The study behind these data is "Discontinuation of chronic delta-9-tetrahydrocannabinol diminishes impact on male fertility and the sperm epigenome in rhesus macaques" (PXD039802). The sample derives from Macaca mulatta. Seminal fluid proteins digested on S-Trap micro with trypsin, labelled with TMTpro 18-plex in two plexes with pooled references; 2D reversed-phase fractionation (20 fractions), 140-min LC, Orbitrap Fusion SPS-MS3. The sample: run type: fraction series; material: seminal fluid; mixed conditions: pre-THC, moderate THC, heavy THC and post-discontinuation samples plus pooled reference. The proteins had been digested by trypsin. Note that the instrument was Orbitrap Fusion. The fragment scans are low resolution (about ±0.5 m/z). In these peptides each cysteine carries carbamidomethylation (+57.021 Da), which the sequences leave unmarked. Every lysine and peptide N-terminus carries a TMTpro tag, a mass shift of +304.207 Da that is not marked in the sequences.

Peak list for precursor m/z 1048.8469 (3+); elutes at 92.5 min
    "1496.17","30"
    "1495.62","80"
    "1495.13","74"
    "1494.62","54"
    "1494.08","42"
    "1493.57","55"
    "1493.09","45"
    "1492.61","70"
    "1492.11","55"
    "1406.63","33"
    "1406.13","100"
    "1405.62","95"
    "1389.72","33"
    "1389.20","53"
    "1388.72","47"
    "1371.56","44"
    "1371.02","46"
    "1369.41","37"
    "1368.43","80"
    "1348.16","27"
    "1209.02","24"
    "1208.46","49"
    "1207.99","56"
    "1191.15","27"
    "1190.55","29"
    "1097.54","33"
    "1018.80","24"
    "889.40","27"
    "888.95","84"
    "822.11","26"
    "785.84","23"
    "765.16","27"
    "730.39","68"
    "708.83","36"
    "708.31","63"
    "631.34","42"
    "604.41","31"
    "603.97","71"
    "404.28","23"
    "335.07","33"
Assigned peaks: 335.07 is y2+, 765.16 is y5+, 1208.46 is y8+, 1368.43 is y9+, 1207.99 is y15++, 1371.02 is y18++, 404.28 is b1+, 631.34 is b3+, 730.39 is b4+, 888.95 is b10++, 1097.54 is b13++, 1190.55 is b14++, 1348.16 is b16++, 1406.13 is b17++, 1369.41 is y9+ iso1
Assignment: VLNVPLCKEDCEQWWEDCR - secure, 99%
Mods: only the fixed ones
Precursor mass error: +2.1 ppm
Intensity explained: 39%
Bond coverage: 9 of 18
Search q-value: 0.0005
Protein: Folate receptor alpha (FOLR1, F7BP60)
Organism: Macaca mulatta
Residues the ladder does not order: L2-N3, P5-D10, E12-Q13, W15-E16, C18-R19